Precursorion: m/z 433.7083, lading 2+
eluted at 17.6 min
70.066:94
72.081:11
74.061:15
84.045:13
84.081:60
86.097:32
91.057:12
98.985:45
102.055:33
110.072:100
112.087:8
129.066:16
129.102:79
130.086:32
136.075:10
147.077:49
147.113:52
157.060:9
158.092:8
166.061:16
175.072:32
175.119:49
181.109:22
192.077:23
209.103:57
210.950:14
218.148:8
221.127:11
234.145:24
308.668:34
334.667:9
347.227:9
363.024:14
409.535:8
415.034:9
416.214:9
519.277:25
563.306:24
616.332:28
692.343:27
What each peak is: 147.113 [y1 +K], 234.145 [y2 +S], 347.227 [y3 +L], 563.306 [y5 +SE], 692.343 [y6 +E], 175.072 [b2 +SS], 129.102 [y1-H2O], 130.086 [y1-NH3], 157.060 [b2-H2O], 147.077 [a2], 84.045 [immonium E-H2O], 84.081 [immonium K-NH3], 86.097 [immonium L/I], 102.055 [immonium E]
Peptide candidates:
#1 SSESELSK | confident
PTMs: none | Bonds covered: 5 of 7 | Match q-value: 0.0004 | Observed mass: 865.402 Da

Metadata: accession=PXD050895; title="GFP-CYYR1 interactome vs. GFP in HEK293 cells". Source organism: Homo sapiens. Proteins were digested with trypsin. Recorded with HCD fragmentation (instrument: Q Exactive HF-X).